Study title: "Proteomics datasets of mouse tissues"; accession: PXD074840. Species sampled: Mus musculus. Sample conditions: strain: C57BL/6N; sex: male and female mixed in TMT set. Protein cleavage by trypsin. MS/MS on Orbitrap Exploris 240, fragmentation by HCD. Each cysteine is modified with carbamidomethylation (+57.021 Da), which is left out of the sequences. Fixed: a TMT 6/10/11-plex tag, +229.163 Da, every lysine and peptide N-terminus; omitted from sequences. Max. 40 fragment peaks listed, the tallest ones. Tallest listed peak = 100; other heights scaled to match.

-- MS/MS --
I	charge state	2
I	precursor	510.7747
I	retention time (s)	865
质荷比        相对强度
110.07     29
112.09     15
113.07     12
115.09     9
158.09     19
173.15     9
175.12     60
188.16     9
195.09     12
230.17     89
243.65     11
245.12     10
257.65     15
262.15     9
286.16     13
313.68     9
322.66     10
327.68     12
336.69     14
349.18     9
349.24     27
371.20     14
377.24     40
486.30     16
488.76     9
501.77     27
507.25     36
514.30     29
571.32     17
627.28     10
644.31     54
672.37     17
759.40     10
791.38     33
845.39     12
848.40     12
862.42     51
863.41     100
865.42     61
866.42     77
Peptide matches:
1) FHGTSSR (confidence 99%)
Elemental formula: C41[13C]4H70N13[15N]O13; Share of listed intensity explained: 57%; Bonds covered: 6 of 6; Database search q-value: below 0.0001; Protein match: Carbamoyl-phosphate synthase [ammonia], mitochondrial (Cps1, Q8C196); Location: 781-787; Species: Mus musculus; Precursor neutral mass: 1019.535 Da; Order not shown by the fragments: none
Annotated peaks: {"175.12": "y1 +R", "262.15": "y2 +S", "349.18": "y3 +S", "507.25": "y5 +GT", "644.31": "y6 +H", "322.66": "y6++", "377.24": "b1 +F", "514.30": "b2 +H", "571.32": "b3 +G", "672.37": "b4 +T", "336.69": "b4++", "759.40": "b5 +S", "158.09": "y1-NH3", "245.12": "y2-NH3", "627.28": "y6-NH3", "327.68": "b4-H2O++", "371.20": "b5-H2O++", "349.24": "a1", "486.30": "a2", "501.77": "prec-H2O++", "195.09": "internal HG", "110.07": "Imm-H", "112.09": "Imm-R-NH3", "230.17": "cleaved tag"}